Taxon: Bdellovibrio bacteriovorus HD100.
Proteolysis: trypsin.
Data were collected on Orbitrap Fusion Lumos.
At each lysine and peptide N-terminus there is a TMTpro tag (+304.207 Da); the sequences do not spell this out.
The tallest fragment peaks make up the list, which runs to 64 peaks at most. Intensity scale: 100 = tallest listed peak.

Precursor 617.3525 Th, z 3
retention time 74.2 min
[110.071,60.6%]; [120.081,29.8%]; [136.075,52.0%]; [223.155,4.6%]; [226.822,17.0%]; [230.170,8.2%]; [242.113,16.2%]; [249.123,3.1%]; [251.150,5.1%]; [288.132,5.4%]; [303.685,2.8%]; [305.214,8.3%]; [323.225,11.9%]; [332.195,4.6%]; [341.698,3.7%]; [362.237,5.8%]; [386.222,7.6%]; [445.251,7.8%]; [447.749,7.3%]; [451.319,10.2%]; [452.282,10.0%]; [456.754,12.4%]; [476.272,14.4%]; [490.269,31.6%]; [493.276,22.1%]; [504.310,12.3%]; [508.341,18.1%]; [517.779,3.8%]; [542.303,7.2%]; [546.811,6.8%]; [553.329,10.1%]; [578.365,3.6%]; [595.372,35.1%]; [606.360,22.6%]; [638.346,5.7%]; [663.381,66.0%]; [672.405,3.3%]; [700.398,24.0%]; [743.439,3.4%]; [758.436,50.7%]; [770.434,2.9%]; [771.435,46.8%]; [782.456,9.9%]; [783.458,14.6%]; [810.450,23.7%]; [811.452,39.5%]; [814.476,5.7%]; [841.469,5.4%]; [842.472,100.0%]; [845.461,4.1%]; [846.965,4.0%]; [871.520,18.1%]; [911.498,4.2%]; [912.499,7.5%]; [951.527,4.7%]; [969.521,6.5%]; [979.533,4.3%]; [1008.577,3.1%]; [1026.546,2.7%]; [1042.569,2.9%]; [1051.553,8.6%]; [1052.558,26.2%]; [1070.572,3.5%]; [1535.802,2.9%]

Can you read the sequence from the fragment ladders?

The precursor at m/z 617.3525 with charge 3+ has a neutral mass of 1849.036 Da.

Beginning at water plus a proton (19.018), read the y ions from the C-terminus:
y1 451.319: +432.301 = K(+304.21)
y2 508.341: +57.022 = G
y3 595.372: +87.031 = S
y4 758.436: +163.064 = Y
y5 871.520: +113.084 = L/I
y6 1008.577: +137.057 = H
Mass difference, last y ion to MH+: 841.47 = an unresolved gap

The b-ion series, read from the N-terminus, with a start of 1.007 (one proton):
b1 452.282: +451.275 = F with the terminal +304.21
b2 553.329: +101.047 = T
b3 700.398: +147.069 = F
b4 771.435: +71.037 = A
b5 842.472: +71.037 = A
b6 979.533: +137.061 = H

Result: FTFAAHLYSGK, 1849.038 Da (calculated). Telling L from I takes more than these masses.

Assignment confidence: 99%
Peak identities:
451.32  y1 +K
508.34  y2 +G
595.37  y3 +S
758.44  y4 +Y
871.52  y5 +L
1008.58  y6 +H
452.28  b1 +F
553.33  b2 +T
700.40  b3 +F
771.44  b4 +A
842.47  b5 +A
979.53  b6 +H
490.27  b6^2
546.81  b7^2 +L
672.41  a3
743.44  a4
814.48  a5
223.16  int(HL-CO)
249.12  int(TF)
251.15  int(HL)
110.07  imm(H)
120.08  imm(F)
136.08  imm(Y)
305.21  cleaved tag